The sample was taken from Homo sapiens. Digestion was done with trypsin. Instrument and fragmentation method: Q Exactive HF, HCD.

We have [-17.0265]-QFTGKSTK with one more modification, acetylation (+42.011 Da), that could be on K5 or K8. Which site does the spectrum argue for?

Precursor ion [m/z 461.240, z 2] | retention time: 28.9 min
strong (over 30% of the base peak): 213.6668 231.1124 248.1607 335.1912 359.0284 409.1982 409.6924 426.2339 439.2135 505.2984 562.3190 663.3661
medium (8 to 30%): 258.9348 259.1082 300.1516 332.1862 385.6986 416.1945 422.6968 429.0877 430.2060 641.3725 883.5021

The position is K5, as in [-17.0265]-QFTGK[+42.0106]STK. K5, not K8, is consistent with y(2) at 248.1607 and y(3) at 335.1912.

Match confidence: high
Assignments: 248.1607: y(2), 335.1912: y(3), 505.2984: y(4), 562.3190: y(5), 663.3661: y(6), 332.1862: y(6)++, 259.1082: b(2), 231.1124: a(2)